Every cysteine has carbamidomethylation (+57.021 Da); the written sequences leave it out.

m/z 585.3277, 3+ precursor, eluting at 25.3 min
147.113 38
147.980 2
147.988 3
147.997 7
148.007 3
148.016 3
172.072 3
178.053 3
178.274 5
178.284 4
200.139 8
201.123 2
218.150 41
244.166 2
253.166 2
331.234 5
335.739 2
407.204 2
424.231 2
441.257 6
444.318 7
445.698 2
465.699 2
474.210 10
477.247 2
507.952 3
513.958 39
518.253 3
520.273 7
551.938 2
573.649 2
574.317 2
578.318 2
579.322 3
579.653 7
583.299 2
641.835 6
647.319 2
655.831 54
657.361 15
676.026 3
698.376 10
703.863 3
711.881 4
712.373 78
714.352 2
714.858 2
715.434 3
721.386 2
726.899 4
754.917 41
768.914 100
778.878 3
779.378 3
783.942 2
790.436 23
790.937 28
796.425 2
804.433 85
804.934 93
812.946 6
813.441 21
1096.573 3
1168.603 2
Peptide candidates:
  GNLRPSNSGRAAELLAK [strong, 90%]
Modified residues: none
Explained intensity: 68%
Bond coverage: 7 of 16
Measured neutral mass: 1752.961 Da
Annotation:
147.11	y1
172.07	b2
200.14	y2-H2O
201.12	y2-NH3
218.15	y2
331.23	y3
424.23	b4-NH3
441.26	b4
444.32	y4
520.27	b10^2
579.32	precursor-H2O^3
579.65	precursor-NH3^3
647.32	b13-NH3^2
655.83	b13^2
657.36	y13^2
703.86	b14-NH3^2
712.37	b14^2
715.43	y7
726.90	y14-NH3^2
768.91	b15^2
804.43	b16^2
804.93	b16^2 M+1

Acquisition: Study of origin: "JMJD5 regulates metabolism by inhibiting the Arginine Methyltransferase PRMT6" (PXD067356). The study covers Homo sapiens and Mus musculus. Experimental condition: genotype: JMJD5 catalytically dead mutant. Enzyme: trypsin. Peptides were fragmented with HCD and the spectra were recorded on Orbitrap Fusion Lumos.